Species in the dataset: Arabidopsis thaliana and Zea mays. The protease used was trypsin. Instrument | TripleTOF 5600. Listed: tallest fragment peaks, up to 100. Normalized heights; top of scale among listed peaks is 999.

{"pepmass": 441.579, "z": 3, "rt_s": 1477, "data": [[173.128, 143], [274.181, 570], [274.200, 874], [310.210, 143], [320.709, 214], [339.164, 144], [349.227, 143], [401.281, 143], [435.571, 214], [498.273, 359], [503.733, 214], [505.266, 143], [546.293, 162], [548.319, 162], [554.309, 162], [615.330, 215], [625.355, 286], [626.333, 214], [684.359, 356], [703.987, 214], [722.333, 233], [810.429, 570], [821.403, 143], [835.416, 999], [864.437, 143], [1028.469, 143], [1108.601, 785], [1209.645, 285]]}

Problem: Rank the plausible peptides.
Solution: {"LTLGQGQHVDVR": 0.99}

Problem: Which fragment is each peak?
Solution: [(274.18, "y2+"), (625.36, "y5+"), (810.43, "y7+"), (498.27, "y9++"), (1108.60, "y10+"), (1209.65, "y11+"), (835.42, "b8+"), (546.29, "y10-NH3++"), (310.21, "b3-H2O+"), (435.57, "p-H2O+++")]

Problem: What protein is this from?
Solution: Embryonic protein DC-8 (LOC100193918, A0A804R5B8, Zea mays), residues 283 to 294.

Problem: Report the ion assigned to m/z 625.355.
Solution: At m/z 625.355 the ion is y5+, which denotes the last 5 residues (HVDVR), charge 1+.